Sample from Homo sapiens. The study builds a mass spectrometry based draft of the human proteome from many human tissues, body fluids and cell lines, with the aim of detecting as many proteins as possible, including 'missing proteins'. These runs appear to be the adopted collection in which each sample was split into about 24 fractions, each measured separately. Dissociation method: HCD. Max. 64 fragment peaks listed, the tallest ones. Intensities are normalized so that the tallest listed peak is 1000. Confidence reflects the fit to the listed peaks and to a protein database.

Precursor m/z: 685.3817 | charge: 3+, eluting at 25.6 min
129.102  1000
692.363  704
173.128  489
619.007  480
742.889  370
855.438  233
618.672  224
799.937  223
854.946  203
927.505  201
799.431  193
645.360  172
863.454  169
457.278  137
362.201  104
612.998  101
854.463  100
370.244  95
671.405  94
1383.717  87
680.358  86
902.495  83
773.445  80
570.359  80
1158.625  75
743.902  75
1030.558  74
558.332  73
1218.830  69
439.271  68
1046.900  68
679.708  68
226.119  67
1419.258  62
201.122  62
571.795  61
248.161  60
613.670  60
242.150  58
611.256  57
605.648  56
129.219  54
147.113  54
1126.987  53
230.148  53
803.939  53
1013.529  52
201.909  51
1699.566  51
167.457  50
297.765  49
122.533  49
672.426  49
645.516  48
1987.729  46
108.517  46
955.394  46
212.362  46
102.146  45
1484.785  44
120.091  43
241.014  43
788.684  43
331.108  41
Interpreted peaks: 147.113 is y_1, 248.161 is y_2, 362.201 is y_3, 558.332 is y_5, 645.360 is y_6, 773.445 is y_7, 902.495 is y_8, 1030.558 is y_9, 1158.625 is y_10, 1383.717 is y_12, 692.363 is y_12++, 1484.785 is y_13, 742.889 is y_13++, 799.431 is y_14++, 863.454 is y_15++, 927.505 is y_16++, 618.672 is y_16+++, 201.122 is b_2, 457.278 is b_4, 570.359 is b_5, 671.405 is b_6, 129.102 is y_1-H2O, 230.148 is y_2-H2O, 1013.529 is y_9-NH3, 854.463 is y_15-H2O++, 854.946 is y_15-NH3++, 439.271 is b_4-H2O, 173.128 is a_2, 679.708 is prec-NH3+++, 226.119 is PQ internal, 242.150 is QI internal, 370.244 is IKQ internal, 619.007 is y_16+++ isotope, 799.937 is y_14++ isotope
Interpretation: SIKQITPQQQEKSPVNTK (near certain, 99%)
Monoisotopic mass: 2053.1168 Da
Mass error: +3.2 ppm
Protein match: DNA-dependent protein kinase catalytic subunit (PRKDC, P78527)
Precursor neutral mass: 2053.123 Da
Residues whose order the peaks leave open: S1-I2, P7-Q8, P14-V15